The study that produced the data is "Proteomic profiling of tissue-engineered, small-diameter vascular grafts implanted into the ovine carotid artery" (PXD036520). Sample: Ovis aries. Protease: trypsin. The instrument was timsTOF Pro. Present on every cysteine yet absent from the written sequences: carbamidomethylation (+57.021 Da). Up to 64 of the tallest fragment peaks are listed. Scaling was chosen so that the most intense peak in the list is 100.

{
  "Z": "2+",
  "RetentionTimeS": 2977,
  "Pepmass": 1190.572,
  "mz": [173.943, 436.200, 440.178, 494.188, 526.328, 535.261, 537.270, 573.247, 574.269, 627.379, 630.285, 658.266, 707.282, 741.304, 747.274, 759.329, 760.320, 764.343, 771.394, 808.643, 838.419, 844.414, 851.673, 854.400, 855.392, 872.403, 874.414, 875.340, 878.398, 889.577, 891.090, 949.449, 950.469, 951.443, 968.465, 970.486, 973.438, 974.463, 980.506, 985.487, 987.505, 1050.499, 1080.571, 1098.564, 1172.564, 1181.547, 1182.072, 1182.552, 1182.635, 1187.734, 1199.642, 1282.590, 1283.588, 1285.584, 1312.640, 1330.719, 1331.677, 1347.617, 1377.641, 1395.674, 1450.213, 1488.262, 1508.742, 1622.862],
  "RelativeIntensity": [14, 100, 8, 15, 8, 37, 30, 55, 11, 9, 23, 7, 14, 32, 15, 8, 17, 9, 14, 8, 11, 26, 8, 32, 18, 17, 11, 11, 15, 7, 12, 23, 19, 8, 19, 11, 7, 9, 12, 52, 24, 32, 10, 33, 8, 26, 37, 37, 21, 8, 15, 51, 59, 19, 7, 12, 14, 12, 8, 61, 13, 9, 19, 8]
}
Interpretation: ELTNDGELILTMTADDIVCTR (confident, 99%)
Molecular formula: C98H166N26O38S2
Theoretical neutral mass: 2379.1298 Da
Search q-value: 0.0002
Precursor neutral mass: 2379.129 Da
Fragment annotation: 436.200 [y3]; 535.261 [y4]; 573.247 [b5]; 630.285 [b6]; 741.304 [b7-H2O]; 759.329 [b7]; 844.414 [a8]; 854.400 [b8-H2O]; 855.392 [b8-NH3]; 872.403 [b8]; 878.398 [y7]; 949.449 [y8]; 968.465 [b9-NH3]; 985.487 [b9]; 1050.499 [y9]; 1080.571 [b10-H2O]; 1098.564 [b10]; 1181.547 [y10]; 1182.072 [prec-NH3(2+)]; 1182.552 [y10 13C]; 1199.642 [b11]; 1282.590 [y11]; 1283.588 [y11 13C]; 1312.640 [b12-H2O]; 1377.641 [y12-H2O]; 1395.674 [y12]; 1508.742 [y13]